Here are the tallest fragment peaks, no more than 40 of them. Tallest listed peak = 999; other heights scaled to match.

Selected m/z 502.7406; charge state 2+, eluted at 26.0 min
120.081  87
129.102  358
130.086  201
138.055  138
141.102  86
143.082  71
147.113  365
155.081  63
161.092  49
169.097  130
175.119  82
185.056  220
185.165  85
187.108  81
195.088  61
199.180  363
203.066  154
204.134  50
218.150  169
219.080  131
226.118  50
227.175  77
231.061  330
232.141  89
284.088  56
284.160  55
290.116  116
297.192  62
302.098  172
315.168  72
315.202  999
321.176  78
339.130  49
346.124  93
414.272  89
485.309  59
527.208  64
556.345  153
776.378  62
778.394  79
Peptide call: DDAM(ox)AAVPAK 0.99
Mods: oxidation on M4; Monoisotopic mass: 1003.4644 Da; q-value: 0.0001; Protein's organism: Homo sapiens; Precursor neutral mass: 1003.467 Da
Marked peaks:
ion	m/z
y1-H2O	129.102
y1-NH3	130.086
PA-CO internal	141.102
AA internal	143.082
y1	147.113
PA internal	169.097
a2	203.066
y2	218.150
AM(ox) internal	219.080
b2	231.061
b3-H2O	284.088
AM(ox)A internal	290.116
y3-H2O	297.192
b3	302.098
y3	315.202
y4	414.272
y5	485.309
b6-CH4SO	527.208
y6	556.345

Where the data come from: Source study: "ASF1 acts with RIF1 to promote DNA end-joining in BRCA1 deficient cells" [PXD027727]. The sample was sourced from Homo sapiens. Sample conditions: strain: HEK293T; material: cells; genotype: overexpression of SFB-tagged ASF1B; treatment: bait: SFB-ASF1B; extract: tandem affinity purification. Digestion enzyme: trypsin. Spectra were acquired by HCD fragmentation; the instrument was Q Exactive HF.